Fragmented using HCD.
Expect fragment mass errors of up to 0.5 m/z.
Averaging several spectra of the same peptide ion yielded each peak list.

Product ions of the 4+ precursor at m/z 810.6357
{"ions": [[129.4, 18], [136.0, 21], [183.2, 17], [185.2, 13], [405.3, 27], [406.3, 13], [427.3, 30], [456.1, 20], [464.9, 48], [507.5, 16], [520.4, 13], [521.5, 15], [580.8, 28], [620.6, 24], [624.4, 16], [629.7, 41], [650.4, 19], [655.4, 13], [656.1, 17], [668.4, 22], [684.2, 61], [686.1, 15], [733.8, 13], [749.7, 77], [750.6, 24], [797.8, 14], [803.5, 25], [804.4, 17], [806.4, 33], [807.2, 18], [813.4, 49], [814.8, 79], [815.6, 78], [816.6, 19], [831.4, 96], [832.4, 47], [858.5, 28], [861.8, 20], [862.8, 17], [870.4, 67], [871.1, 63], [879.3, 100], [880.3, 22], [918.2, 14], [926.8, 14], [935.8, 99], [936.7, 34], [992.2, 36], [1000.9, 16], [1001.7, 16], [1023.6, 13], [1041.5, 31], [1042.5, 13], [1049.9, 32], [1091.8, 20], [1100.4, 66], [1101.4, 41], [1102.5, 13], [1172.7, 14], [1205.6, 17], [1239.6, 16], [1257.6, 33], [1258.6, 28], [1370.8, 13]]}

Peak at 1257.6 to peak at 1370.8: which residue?
The two peaks differ by 113.2; this matches leucine or isoleucine (L/I), residue mass 113.1.

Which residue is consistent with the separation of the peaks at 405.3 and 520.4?
Gap 115.1: aspartate (D), residue mass 115.0.

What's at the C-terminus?
Lysine [K].

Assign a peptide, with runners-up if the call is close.
ENAHTDYPITDLLQMMGHASRPLQDNSGK
How sure: 0.99

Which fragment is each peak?
136.0 imm(Y)
405.3 y4
464.9 b8²⁺
520.4 y5
521.5 b9²⁺
624.4 y17³⁺
629.7 b11²⁺
650.4 b6-H2O
655.4 y12²⁺
668.4 b6
684.2 y13²⁺
686.1 b12²⁺
749.7 y14²⁺
813.4 b7-H2O
814.8 y15²⁺
831.4 b7
832.4 b7 13C
858.5 y8
879.3 y16²⁺
935.8 y17²⁺
992.2 y18²⁺
1023.6 b9-H2O
1041.5 b9
1042.5 b9 13C
1049.9 y19²⁺
1100.4 y20²⁺
1172.7 y11
1239.6 b11-H2O
1257.6 b11
1258.6 b11 13C
1370.8 b12